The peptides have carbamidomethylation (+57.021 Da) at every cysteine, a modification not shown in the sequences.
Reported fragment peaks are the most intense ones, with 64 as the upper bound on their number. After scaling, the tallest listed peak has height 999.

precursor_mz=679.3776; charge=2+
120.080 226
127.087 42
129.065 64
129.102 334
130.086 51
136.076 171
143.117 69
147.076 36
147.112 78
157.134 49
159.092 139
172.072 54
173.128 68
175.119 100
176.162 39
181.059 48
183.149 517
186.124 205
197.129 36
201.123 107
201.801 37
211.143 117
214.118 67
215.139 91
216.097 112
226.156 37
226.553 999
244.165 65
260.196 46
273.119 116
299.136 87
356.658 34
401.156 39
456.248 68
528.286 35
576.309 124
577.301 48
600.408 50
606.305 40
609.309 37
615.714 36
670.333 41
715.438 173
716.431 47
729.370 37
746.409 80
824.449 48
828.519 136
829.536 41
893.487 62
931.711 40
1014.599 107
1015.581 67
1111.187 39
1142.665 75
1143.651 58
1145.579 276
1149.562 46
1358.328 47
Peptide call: TNGAWIDLGGILK
Confidence: confident
Mods: none | Chemical formula: C62H100N16O18 | Calculated mass: 1356.7402 Da | Precursor mass error: +0.4 ppm | Explained intensity: 23% | Cleavages seen: 8 of 12 | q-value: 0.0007 | Protein: FAD:protein FMN transferase (Ferpe_1092, H9UCF4) | Position in protein: 181-193 | Precursor neutral mass: 1356.741 Da | Order not fixed by the main ion series: T1-N2, L8-I11
Fragment matches:
- 129.102: y1-H2O
- 130.086: y1-NH3
- 147.112: y1
- 159.092: Imm-W
- 216.097: b2
- 260.196: y2
- 273.119: b3
- 600.408: y6
- 715.438: y7
- 828.519: y8
- 1014.599: y9
- 1142.665: y11

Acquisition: The analysed material came from Fervidobacterium pennivorans DSM 9078. Experimental condition: strain: DSM 9078; genome: CP003260. Digestion of the proteins employed trypsin. The data come from Orbitrap Exploris 480.